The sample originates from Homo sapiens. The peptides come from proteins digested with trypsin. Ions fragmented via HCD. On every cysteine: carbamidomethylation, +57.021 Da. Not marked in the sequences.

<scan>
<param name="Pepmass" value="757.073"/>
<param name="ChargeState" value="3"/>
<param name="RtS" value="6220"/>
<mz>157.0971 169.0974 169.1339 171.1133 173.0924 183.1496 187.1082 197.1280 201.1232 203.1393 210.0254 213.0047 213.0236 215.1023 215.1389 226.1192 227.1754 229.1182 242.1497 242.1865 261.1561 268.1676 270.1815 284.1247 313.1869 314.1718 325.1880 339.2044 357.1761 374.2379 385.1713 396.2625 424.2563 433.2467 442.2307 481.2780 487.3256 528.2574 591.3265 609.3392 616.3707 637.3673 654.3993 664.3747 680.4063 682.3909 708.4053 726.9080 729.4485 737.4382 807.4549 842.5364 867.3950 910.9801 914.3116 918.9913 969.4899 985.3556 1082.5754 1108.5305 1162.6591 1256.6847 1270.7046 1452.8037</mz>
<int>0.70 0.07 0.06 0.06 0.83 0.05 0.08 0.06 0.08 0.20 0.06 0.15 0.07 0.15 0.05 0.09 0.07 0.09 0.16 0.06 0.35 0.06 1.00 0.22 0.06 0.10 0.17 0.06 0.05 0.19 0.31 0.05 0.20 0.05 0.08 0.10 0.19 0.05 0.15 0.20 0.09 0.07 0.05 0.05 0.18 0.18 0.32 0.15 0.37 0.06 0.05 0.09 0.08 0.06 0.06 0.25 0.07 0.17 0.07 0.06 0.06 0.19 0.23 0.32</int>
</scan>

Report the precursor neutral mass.
With 1.00728 as the proton mass, (m/z − 1.00728) × 3 = 2268.197 Da.

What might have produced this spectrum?
[+43.0058]-LLYPADTPVGNDQLLEILNK
Estimated confidence: firm, 99%

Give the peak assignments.
261.16  y2
374.24  y3
487.33  y4
616.37  y5
729.45  y6
842.54  y7
1256.68  y11
1452.80  y13
726.91  y13++
918.99  y17++
157.10  b1
270.18  b2
433.25  b3
591.33  y10-H2O++
242.19  a2
169.10  internal-PA
169.13  internal-PV-CO
197.13  internal-PV
227.18  internal-LL
242.15  internal-QL
284.12  internal-PAD
357.18  internal-DQL
385.17  internal-PADT

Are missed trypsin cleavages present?
There are none.

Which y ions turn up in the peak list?
y2, y3, y4, y5, y6, y7, y11, y13 and y17.